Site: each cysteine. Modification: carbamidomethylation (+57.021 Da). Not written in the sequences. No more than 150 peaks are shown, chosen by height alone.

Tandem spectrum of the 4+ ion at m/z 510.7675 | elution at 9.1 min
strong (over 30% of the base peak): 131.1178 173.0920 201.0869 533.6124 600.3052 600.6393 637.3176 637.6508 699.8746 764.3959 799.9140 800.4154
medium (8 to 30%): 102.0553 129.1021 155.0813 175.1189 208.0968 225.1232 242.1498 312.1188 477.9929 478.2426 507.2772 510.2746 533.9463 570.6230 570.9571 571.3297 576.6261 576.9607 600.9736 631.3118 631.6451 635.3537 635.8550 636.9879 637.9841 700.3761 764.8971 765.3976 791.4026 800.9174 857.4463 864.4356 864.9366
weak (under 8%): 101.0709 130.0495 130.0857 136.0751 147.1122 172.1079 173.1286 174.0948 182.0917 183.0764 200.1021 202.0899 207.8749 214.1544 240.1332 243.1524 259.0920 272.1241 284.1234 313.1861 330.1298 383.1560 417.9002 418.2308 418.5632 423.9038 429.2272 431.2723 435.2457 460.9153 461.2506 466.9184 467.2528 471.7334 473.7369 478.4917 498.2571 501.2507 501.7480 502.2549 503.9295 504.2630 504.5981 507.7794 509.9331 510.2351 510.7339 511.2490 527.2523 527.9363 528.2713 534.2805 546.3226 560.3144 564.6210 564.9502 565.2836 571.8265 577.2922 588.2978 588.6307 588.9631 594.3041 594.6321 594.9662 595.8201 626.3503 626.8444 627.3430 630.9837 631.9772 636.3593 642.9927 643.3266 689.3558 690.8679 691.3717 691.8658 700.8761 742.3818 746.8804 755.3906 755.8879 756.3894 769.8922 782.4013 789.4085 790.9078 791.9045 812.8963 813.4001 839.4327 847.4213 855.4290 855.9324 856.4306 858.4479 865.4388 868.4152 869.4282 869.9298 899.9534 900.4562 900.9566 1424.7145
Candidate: LQAEAEEQKRPAEEQKR
How sure: 99%
Close rivals: none in contention
Modifications: none
Formula: C84H142N28O31
Monoisotopic mass: 2039.0396 Da
Precursor error: +0.6 ppm
Matched intensity: 65%
Protein: LIM domain only protein 7 (LMO7, Q8WWI1)
Residues: 1363-1379
Organism: Homo sapiens
Assigned peaks: {"101.0709": "Q immonium", "102.0553": "E immonium", "172.1079": "int(QA-CO)", "173.0920": "int(AE-CO)", "174.0948": "int(AE-CO) 13C", "175.1189": "y1", "183.0764": "int(AE-H2O)", "200.1021": "int(QA)", "201.0869": "int(AE)", "202.0899": "int(AE) 13C", "214.1544": "a2", "225.1232": "b2-NH3", "242.1498": "b2", "243.1524": "b2 13C", "259.0920": "int(EE)", "272.1241": "int(AEA)", "312.1188": "int(EAE-H2O)", "313.1861": "b3", "330.1298": "int(EAE)", "423.9038": "y10+++", "429.2272": "y7++", "431.2723": "y3", "466.9184": "y11+++", "467.2528": "y11+++ 13C", "507.2772": "y8++", "507.7794": "y8++ 13C", "533.6124": "y13+++", "533.9463": "y13+++ 13C", "534.2805": "y13+++ 13C2", "560.3144": "y4", "571.3297": "y9++", "571.8265": "y9++ 13C", "576.6261": "y14+++", "576.9607": "y14+++ 13C", "577.2922": "y14+++ 13C2", "600.3052": "y15+++", "600.6393": "y15+++ 13C", "600.9736": "y15+++ 13C2", "626.3503": "y10-H2O++", "626.8444": "y10-NH3++", "627.3430": "y10-NH3++ 13C", "635.3537": "y10++", "635.8550": "y10++ 13C", "636.3593": "y10++ 13C2", "642.9927": "y16+++", "643.3266": "y16+++ 13C", "689.3558": "y5", "690.8679": "y11-H2O++", "691.3717": "y11-H2O++ 13C", "699.8746": "y11++", "700.3761": "y11++ 13C", "700.8761": "y11++ 13C2", "742.3818": "y6-H2O", "755.3906": "y12-H2O++", "755.8879": "y12-NH3++", "756.3894": "y12-NH3++ 13C", "764.3959": "y12++", "764.8971": "y12++ 13C", "765.3976": "y12++ 13C2", "790.9078": "y13-H2O++", "791.4026": "y13-NH3++", "791.9045": "y13-NH3++ 13C", "799.9140": "y13++", "800.4154": "y13++ 13C", "800.9174": "y13++ 13C2", "839.4327": "y7-H2O", "855.4290": "y14-H2O++", "855.9324": "y14-H2O++ 13C", "856.4306": "y14-H2O++ 13C2", "857.4463": "y7", "858.4479": "y7 13C", "864.4356": "y14++", "864.9366": "y14++ 13C", "865.4388": "y14++ 13C2", "869.4282": "b15++", "869.9298": "b15++ 13C", "899.9534": "y15++", "900.4562": "y15++ 13C", "900.9566": "y15++ 13C2"}

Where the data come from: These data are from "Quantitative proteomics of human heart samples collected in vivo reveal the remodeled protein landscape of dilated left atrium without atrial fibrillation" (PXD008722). Sample origin: Homo sapiens. Conditions of this sample: material: right atrium biopsy; clinical group: mitral valve regurgitation; fraction: 5. Enzymatic digestion was performed using trypsin. Acquired on Q Exactive with HCD.